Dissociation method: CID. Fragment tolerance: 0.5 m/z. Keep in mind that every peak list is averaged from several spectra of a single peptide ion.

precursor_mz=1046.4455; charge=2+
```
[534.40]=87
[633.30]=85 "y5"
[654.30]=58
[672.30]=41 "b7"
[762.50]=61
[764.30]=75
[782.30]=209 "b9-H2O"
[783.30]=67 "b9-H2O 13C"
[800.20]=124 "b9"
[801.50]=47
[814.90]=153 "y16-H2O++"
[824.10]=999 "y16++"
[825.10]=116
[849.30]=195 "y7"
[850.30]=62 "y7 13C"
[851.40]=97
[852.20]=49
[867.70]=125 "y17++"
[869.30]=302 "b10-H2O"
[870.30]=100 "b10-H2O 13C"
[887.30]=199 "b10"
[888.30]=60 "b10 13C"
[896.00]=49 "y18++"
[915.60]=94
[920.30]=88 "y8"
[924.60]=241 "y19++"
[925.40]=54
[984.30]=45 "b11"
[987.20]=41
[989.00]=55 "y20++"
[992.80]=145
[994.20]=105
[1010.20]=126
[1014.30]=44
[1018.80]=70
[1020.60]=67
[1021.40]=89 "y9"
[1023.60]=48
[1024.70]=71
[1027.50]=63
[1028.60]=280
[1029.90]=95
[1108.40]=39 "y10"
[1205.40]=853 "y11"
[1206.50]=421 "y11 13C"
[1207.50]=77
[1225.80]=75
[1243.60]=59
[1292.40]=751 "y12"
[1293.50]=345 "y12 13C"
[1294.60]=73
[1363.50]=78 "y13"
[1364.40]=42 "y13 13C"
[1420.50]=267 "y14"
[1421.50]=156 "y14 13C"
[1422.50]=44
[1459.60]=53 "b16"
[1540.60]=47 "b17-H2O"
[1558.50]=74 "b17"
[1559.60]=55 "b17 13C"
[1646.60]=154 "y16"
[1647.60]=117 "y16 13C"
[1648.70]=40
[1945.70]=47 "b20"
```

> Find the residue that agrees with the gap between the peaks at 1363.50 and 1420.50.
A difference of 57.00 is observed; it matches glycine (G), residue mass 57.02.

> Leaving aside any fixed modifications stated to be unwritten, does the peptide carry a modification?
Modifications to report: none.

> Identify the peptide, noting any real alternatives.
DEGGSPEGASPSTASEVEEEK
Reliability: almost certain, 99%